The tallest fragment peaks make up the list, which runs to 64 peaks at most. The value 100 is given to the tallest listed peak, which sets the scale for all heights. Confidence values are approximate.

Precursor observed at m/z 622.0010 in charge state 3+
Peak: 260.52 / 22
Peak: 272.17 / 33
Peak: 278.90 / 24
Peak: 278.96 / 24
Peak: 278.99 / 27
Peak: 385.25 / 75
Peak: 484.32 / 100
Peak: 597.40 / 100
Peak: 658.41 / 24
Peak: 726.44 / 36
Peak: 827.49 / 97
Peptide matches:
#1 EMSQFLSTLTEIVLPR [fairly confident, 90%]
Molecular formula: C83H138N20O26S
Precursor mass error: -0.0 ppm
Bonds covered: 6 of 15
Precursor neutral mass: 1862.981 Da
Order not fixed by the main ion series: E1-L9, P15-R16
Explained peaks:
Peak: 260.52 / 22 = n/a
Peak: 272.17 / 33 = y2
Peak: 278.90 / 24 = n/a
Peak: 278.96 / 24 = n/a
Peak: 278.99 / 27 = n/a
Peak: 385.25 / 75 = y3
Peak: 484.32 / 100 = y4
Peak: 597.40 / 100 = y5
Peak: 658.41 / 24 = n/a
Peak: 726.44 / 36 = y6
Peak: 827.49 / 97 = y7

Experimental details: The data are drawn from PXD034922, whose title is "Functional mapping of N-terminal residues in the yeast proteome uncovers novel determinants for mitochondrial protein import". Sample origin: Saccharomyces cerevisiae. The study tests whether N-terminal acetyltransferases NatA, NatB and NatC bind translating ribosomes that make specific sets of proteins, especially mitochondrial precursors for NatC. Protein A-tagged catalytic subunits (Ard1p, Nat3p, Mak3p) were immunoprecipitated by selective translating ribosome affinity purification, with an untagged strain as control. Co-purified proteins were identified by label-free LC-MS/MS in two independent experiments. The enzyme used for digestion was trypsin. Mass spectrometer: Q Exactive. Fragmentation method: HCD.